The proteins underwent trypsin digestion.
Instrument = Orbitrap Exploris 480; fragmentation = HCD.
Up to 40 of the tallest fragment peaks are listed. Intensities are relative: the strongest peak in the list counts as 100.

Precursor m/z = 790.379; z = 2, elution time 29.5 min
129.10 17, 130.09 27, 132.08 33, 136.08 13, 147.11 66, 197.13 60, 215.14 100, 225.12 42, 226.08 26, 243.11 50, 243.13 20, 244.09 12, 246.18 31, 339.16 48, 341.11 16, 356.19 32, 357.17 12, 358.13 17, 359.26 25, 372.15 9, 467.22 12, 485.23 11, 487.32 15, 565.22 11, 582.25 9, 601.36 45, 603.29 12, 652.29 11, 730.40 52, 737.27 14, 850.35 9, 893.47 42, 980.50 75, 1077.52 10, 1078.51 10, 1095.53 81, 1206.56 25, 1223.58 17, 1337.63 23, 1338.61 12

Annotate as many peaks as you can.
147.11 y1+ +K | 246.18 y2+ +V | 359.26 y3+ +L | 487.32 y4+ +Q | 601.36 y5+ +N | 730.40 y6+ +E | 893.47 y7+ +Y | 980.50 y8+ +S | 1095.53 y9+ +D | 1223.58 y10+ +Q | 1337.63 y11+ +N | 243.13 b2+ +EL | 357.17 b3+ +N | 485.23 b4+ +Q | 850.35 b7+ +DSY | 129.10 y1-H2O+ | 130.09 y1-NH3+ | 1077.52 y9-H2O+ | 1078.51 y9-NH3+ | 1206.56 y10-NH3+ | 603.29 y10-H2O++ | 225.12 b2-H2O+ | 339.16 b3-H2O+ | 467.22 b4-H2O+ | 582.25 b5-H2O+ | 215.14 a2+ | 243.11 int(NQ) | 244.09 int(QD) | 356.19 int(LNQ) | 358.13 int(NQD) | 372.15 int(ENQ) | 136.08 imm(Y)

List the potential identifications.
1) ELNQDSYENQLVK, 99%

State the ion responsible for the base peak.
m/z 215.14, ion a2+, the first 2 residues (EL), charge 1+, minus CO.

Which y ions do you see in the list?
y1, y2, y3, y4, y5, y6, y7, y8, y9, y10 and y11.

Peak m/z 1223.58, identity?
For m/z 1223.58, the assignment is y10+: the last 10 residues (QDSYENQLVK), charge 1+.